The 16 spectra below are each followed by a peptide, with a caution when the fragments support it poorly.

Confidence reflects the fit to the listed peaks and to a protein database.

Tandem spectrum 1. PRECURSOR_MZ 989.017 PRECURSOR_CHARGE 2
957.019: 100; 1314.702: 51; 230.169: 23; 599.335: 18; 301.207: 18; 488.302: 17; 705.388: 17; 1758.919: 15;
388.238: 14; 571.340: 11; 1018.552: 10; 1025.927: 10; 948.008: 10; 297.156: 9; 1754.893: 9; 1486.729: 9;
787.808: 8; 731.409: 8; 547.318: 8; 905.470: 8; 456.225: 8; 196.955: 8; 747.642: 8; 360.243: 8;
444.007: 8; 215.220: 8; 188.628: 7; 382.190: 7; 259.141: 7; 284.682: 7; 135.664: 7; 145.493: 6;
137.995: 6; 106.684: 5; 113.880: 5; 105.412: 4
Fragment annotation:
- 547.318: y5
- 705.388: y7 +GT
- 905.470: y9 +AE
- 1018.552: y10 +I
- 1314.702: y13 +PAQ
- 301.207: b1 +[+229.1629]-A
- 388.238: b2 +S
- 259.141: y2-17
- 599.335: b4-64
- 360.243: a2
- 957.019: prec-64^2
- 297.156: int QPA
- 230.169: intact tag
Call: [+229.1629]-ASM[+15.9949]QPAQIAEGTGITTR - 0.90
Observed mass: 1976.019 Da

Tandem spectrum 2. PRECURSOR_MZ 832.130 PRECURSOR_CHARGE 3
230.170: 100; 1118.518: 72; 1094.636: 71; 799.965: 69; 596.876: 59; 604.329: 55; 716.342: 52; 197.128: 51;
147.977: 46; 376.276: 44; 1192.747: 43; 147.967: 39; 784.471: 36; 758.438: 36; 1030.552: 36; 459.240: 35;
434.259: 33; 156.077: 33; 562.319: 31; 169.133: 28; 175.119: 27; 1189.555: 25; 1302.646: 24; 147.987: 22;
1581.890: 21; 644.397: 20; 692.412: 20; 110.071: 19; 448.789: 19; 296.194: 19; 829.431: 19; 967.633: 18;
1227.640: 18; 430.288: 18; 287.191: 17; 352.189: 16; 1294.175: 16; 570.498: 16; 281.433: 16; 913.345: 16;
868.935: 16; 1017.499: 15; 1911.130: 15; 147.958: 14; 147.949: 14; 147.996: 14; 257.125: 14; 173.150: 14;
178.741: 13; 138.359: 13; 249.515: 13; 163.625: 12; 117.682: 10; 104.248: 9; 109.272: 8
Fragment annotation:
- 376.276: y1 +K[+229.1629]
- 967.633: y4 +SFK[+229.1629]
- 1192.747: y6 +PQ
- 596.876: y6^2
- 459.240: b2 +[+229.1629]-ND
- 716.342: b4 +QE
- 829.431: b5 +L
- 1118.518: b8 +SSD
- 1189.555: b9 +A
- 1302.646: b10 +L
- 230.170: intact tag
Call: [+229.1629]-NDQELSSDALPQSFK[+229.1629]K[+229.1629] - 0.98
Observed mass: 2493.368 Da

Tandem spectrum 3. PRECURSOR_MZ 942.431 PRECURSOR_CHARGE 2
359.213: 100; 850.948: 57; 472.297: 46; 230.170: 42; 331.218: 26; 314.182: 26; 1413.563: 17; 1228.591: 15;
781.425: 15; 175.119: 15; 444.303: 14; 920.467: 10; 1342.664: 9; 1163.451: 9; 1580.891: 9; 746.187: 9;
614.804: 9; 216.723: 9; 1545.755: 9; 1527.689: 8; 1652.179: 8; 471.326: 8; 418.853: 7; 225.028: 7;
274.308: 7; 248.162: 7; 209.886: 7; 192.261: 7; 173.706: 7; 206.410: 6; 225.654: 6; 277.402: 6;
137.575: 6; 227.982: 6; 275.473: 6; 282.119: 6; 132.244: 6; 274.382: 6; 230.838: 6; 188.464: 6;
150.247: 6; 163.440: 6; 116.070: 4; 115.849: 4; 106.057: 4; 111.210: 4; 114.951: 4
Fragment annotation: no assignments
Call: not identified
Observed mass: 1882.847 Da

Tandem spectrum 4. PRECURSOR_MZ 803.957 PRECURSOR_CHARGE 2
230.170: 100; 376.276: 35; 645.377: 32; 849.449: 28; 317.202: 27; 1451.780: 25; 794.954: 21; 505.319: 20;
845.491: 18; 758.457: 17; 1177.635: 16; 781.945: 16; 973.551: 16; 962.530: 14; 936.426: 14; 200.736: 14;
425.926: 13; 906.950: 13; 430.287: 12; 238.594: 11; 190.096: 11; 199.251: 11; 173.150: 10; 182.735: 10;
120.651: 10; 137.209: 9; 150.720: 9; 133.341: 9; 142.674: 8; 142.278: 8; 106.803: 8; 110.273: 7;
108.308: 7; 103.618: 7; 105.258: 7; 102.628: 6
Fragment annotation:
- 376.276: y1 +K[+229.1629]
- 505.319: y2 +E
- 849.449: y5 +SQE
- 962.530: y6 +L
- 1177.635: y8 +TN
- 317.202: b1 +[+229.1629]-S
- 430.287: b2 +L
- 645.377: b4 +TN
- 758.457: b5 +L
- 845.491: b6 +S
- 973.551: b7 +Q
- 794.954: prec-18^2
- 230.170: intact tag
Call: [+229.1629]-SLTNLSQEEK[+229.1629] - 0.50 / [+229.1629]-LSSQISAGEEK[+229.1629] - 0.45
The evidence is split between these peptides.
Observed mass: 1605.899 Da

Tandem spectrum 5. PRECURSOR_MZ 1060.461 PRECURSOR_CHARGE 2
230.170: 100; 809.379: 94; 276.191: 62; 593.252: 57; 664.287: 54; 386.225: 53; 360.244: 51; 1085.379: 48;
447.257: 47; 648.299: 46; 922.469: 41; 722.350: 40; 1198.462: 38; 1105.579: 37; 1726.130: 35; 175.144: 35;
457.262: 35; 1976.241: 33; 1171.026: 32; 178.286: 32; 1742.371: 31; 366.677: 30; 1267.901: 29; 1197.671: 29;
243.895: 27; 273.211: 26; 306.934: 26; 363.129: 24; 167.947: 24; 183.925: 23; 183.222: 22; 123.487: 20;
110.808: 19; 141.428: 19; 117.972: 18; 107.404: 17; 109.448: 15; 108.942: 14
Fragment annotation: no assignments
Call: not identified
Observed mass: 2118.907 Da

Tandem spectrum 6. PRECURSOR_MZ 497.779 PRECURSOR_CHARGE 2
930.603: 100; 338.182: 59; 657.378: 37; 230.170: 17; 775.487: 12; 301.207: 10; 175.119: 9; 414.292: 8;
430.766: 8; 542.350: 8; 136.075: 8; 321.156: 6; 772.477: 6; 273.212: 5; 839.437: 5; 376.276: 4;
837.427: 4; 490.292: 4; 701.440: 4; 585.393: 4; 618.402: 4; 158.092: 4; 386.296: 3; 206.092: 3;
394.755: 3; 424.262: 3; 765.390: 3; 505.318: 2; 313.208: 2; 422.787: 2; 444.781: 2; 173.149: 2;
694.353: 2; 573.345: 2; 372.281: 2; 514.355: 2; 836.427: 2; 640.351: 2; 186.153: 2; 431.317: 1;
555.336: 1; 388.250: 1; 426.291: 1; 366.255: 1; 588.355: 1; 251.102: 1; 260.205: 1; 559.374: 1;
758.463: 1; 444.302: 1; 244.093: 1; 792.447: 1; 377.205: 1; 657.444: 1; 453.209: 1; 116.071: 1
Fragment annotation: no assignments
Call: unknown
Observed mass: 993.543 Da

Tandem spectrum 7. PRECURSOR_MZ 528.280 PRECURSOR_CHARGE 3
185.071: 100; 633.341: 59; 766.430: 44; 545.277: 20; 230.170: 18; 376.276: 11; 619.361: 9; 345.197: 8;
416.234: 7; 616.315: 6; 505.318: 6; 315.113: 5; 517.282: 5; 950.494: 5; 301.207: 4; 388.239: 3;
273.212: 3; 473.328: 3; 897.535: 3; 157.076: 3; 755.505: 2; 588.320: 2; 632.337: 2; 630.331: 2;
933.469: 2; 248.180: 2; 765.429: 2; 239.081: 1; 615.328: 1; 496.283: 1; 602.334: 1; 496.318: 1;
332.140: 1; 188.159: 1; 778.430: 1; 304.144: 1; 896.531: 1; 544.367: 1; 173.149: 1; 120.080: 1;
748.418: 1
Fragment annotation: no assignments
Call: no reliable match
Observed mass: 1581.818 Da

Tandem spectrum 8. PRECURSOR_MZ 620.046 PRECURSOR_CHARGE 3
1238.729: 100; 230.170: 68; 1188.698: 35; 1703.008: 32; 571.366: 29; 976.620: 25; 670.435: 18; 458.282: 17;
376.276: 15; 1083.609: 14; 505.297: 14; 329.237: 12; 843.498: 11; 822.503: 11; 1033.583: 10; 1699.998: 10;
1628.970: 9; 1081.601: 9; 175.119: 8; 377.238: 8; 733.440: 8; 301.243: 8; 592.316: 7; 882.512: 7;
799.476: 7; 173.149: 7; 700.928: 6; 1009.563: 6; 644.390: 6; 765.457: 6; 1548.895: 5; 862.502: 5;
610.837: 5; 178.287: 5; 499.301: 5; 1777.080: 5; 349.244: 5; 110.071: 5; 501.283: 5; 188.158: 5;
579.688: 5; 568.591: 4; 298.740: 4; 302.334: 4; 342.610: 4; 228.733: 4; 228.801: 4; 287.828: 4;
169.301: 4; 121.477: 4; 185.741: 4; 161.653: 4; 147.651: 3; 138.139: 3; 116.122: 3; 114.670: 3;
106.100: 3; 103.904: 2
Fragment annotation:
- 376.276: y1 +K[+229.1629]
- 976.620: y4 +K[+229.1629]EN
- 1188.698: y6 +PD
- 644.390: y7^2 +V
- 700.928: y8^2 +L
- 765.457: y9^2 +E
- 329.237: b1 +[+229.1629]-V
- 458.282: b2 +E
- 571.366: b3 +L
- 670.435: b4 +V
- 882.512: b6 +PD
- 301.243: a1
- 230.170: intact tag
Call: [+229.1629]-VELVPDK[+229.1629]ENK[+229.1629] - 0.95
Observed mass: 1857.116 Da

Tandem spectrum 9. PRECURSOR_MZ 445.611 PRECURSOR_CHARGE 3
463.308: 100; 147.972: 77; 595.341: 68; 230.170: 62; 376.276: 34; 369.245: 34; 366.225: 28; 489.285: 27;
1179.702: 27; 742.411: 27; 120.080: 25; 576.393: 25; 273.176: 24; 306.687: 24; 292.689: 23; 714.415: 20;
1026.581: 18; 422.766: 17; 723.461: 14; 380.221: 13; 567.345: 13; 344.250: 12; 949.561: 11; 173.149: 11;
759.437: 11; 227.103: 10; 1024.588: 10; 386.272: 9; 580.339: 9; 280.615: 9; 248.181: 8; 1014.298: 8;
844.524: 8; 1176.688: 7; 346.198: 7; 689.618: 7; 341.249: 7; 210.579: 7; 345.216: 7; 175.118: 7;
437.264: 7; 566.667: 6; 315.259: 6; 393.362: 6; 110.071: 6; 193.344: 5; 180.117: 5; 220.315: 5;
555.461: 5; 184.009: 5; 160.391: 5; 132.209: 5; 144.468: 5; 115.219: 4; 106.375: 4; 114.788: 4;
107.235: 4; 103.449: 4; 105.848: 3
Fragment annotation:
- 376.276: y1 +K[+229.1629]
- 463.308: y2 +S
- 576.393: y3 +I
- 723.461: y4 +F
- 949.561: y6 +PE
- 386.272: b1 +[+229.1629]-R
- 306.687: b3^2 +PE
- 759.437: b4 +F
- 380.221: b4^2
- 595.341: b3-17
- 742.411: b4-17
- 120.080: imm. F
- 230.170: intact tag
Call: [+229.1629]-RPEFISK[+229.1629] - 0.80 / something unlisted - 0.20
Observed mass: 1333.811 Da

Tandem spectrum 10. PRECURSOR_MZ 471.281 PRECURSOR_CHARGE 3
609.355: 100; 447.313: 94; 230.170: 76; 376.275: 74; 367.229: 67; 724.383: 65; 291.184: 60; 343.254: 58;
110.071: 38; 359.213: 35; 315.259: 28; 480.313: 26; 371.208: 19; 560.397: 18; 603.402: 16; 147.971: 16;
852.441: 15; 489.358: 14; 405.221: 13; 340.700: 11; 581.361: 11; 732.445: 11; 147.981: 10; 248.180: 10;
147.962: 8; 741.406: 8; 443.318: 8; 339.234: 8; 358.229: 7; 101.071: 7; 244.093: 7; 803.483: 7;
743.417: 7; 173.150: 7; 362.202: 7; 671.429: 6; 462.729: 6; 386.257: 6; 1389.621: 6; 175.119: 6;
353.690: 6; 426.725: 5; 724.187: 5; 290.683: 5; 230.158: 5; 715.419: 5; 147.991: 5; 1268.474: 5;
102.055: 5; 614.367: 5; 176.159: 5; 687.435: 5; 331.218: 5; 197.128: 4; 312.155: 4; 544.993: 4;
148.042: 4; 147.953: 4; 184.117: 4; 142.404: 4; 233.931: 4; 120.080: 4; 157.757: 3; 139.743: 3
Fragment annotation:
- 376.275: y1 +K[+229.1629]
- 447.313: y2 +A
- 560.397: y3 +I
- 803.483: y5 +DQ
- 367.229: b1 +[+229.1629]-H
- 184.117: b1^2
- 480.313: b2 +L
- 609.355: b3 +E
- 724.383: b4 +D
- 852.441: b5 +Q
- 426.725: b5^2
- 671.429: y4-17
- 353.690: b4-18^2
- 339.234: a1
- 581.361: a3
- 244.093: int DQ
- 101.071: imm. Q
- 102.055: imm. E
- 110.071: imm. H
- 230.170: intact tag
Call: [+229.1629]-HLEDQIAK[+229.1629] - 0.95
Observed mass: 1410.821 Da

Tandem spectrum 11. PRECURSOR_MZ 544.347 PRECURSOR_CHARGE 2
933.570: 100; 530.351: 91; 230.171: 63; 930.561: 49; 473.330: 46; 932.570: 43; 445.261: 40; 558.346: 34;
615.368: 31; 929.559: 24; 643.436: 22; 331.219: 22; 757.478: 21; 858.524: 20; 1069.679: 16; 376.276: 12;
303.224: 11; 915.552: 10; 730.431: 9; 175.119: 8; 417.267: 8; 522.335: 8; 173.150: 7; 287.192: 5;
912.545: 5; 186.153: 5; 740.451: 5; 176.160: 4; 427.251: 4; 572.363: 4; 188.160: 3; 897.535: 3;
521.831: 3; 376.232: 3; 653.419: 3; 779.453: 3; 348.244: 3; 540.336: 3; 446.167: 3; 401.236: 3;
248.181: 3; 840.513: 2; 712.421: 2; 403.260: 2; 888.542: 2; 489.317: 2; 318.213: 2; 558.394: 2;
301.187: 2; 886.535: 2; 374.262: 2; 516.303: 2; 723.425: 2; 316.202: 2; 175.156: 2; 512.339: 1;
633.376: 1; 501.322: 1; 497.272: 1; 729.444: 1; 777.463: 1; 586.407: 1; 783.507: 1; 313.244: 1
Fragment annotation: no assignments
Call: none found
Observed mass: 1086.679 Da

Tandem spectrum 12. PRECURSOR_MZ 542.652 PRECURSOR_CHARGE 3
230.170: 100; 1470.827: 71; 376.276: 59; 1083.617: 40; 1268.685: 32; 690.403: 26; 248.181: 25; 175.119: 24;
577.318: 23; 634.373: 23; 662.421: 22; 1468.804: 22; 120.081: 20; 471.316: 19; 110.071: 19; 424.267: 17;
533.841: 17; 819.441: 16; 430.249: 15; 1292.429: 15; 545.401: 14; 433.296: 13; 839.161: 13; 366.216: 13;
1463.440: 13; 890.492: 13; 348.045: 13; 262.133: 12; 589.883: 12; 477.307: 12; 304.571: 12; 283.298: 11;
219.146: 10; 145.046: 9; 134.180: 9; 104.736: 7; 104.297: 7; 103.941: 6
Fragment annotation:
- 376.276: y1 +K[+229.1629]
- 634.373: y8^2
- 430.249: b2 +[+229.1629]-EA
- 577.318: b3 +F
- 690.403: b4 +L
- 819.441: b5 +E
- 662.421: y3-17
- 120.081: imm. F
- 230.170: intact tag
Call: [+229.1629]-EAFLEQFRK[+229.1629] - 0.90
Observed mass: 1624.934 Da

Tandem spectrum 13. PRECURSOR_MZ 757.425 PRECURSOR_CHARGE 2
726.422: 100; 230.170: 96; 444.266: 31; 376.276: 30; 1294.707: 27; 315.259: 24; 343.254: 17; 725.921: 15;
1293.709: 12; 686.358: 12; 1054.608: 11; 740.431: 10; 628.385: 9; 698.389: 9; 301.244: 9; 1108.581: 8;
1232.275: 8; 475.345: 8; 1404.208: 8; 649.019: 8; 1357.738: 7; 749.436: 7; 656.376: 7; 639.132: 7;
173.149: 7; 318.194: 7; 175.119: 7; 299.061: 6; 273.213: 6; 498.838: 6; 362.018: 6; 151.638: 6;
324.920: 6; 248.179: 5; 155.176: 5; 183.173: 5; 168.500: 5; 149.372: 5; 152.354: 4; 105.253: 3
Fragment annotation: no assignments
Call: unidentified
Observed mass: 1512.835 Da

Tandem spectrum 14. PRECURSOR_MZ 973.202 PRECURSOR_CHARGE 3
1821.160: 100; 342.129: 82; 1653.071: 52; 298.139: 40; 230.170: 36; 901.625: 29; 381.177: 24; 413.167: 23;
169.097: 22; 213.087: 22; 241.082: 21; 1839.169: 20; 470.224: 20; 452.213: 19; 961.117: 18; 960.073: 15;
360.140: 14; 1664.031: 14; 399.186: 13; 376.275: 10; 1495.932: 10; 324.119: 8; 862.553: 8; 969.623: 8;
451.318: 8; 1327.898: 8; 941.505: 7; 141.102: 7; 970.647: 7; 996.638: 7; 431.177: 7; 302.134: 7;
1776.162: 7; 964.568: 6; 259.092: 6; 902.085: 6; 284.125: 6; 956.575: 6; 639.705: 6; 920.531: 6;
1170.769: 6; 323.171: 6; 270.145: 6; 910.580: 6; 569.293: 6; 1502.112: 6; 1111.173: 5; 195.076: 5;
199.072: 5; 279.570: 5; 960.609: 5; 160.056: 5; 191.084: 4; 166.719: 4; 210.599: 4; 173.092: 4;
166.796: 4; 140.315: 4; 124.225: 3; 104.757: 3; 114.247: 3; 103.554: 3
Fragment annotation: no assignments
Call: none found
Observed mass: 2916.584 Da

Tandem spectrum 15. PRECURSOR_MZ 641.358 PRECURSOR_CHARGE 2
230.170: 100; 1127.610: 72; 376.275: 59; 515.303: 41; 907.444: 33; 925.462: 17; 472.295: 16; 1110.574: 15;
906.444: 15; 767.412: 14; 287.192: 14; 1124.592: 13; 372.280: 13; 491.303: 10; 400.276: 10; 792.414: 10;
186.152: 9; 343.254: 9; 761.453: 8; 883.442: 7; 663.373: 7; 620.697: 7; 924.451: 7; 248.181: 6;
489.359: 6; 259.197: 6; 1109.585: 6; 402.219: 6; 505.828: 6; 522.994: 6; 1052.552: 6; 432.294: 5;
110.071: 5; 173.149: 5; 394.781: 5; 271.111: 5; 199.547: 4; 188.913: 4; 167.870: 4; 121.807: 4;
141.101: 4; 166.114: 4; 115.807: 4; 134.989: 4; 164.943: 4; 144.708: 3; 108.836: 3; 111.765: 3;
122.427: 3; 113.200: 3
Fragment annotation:
- 376.275: y1 +K[+229.1629]
- 491.303: y2 +D
- 767.412: y4 +FE
- 287.192: b1 +[+229.1629]-G
- 400.276: b2 +L
- 515.303: b3 +D
- 906.444: b6 +FED
- 259.197: a1
- 372.280: a2
- 230.170: intact tag
Call: [+229.1629]-GLDFEDK[+229.1629] - 0.50 / something unlisted - 0.50
Observed mass: 1280.701 Da

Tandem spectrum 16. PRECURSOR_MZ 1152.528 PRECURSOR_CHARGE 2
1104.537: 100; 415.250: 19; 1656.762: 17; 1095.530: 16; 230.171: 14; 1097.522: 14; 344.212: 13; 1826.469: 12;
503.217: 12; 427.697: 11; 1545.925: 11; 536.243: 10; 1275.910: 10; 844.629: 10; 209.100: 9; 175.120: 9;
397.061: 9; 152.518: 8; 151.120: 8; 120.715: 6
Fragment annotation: no assignments
Call: not identified
Observed mass: 2303.041 Da

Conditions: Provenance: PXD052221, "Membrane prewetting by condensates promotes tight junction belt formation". The origin of the sample is Canis lupus familiaris. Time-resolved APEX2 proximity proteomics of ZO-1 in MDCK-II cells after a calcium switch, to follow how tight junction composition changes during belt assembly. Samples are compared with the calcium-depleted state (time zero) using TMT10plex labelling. The protein sample was treated with trypsin for digestion. Tandem mass spectra were obtained on Orbitrap Fusion Lumos.